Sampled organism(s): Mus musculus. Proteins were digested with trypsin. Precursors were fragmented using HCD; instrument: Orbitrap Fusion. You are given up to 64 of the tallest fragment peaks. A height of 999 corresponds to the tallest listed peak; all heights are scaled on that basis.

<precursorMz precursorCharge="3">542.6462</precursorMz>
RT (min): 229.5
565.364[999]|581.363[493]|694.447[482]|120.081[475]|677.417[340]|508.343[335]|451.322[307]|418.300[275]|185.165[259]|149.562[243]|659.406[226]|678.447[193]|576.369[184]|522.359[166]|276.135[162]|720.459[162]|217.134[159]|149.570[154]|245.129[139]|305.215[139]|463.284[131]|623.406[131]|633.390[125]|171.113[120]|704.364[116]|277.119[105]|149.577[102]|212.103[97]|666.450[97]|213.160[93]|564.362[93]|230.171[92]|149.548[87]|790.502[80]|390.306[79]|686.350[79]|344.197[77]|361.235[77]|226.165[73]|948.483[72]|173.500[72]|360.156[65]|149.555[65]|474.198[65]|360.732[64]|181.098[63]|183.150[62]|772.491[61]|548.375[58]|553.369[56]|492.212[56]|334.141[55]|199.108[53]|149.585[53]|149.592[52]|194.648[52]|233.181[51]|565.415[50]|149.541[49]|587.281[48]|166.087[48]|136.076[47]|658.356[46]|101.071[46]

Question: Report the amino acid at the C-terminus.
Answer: Residue: lysine (K).

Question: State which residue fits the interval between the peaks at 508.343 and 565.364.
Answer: Peak-to-peak difference 57.021; matches glycine (G), residue mass 57.021.

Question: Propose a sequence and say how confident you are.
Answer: VLGTAFDPFLGGK(tmtpro) (99%)

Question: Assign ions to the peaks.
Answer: F immonium 120.081, a2 185.165, b2 213.160, y1²⁺ 226.165, whole tag 305.215, internal AFD 334.141, internal FDP 360.156, y1 451.322, y2 508.343, y3 565.364, y4 678.447, b7-H2O 686.350, b7 704.364, b9 948.483